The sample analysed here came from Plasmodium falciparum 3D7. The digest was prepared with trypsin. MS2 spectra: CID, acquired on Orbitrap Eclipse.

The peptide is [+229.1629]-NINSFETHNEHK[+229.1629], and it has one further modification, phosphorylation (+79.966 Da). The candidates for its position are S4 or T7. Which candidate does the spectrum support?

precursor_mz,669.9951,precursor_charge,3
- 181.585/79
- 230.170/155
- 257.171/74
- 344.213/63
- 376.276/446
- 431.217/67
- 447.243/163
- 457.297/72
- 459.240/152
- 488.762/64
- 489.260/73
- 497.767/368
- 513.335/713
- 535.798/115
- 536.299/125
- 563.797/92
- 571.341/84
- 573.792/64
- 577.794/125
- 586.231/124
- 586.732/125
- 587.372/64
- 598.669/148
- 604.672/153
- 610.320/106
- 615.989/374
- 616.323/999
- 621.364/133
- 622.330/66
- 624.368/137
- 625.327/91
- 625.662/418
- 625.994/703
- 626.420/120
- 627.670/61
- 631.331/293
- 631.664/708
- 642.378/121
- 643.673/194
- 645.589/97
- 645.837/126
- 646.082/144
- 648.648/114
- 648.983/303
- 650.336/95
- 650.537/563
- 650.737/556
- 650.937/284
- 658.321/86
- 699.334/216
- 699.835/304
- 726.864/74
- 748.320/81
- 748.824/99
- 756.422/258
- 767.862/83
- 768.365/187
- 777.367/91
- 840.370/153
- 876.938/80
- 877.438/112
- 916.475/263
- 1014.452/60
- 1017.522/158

The modification is on S4: [+229.1629]-NINS[+79.9663]FETHNEHK[+229.1629]. The ions y6^2 at 497.767 and b6 at 1014.452 fit S4 and not T7.

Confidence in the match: 0.99
Fragment ions: 230.170 = intact tag, 257.171 = y2^2, 344.213 = b1, 376.276 = y1, 447.243 = y5^2, 457.297 = b2, 488.762 = y6-H2O^2, 489.260 = y6-H2O^2 M+1, 497.767 = y6^2, 513.335 = y2, 571.341 = b3, 577.794 = b8-H3PO4^2, 624.368 = y3-H2O, 642.378 = y3, 699.334 = b10-H3PO4^2, 699.835 = b10-H3PO4^2 M+1, 748.320 = b10^2, 748.824 = b10^2 M+1, 756.422 = y4, 767.862 = b11-H3PO4^2, 916.475 = b6-H3PO4, 1014.452 = b6, 1017.522 = b7-H3PO4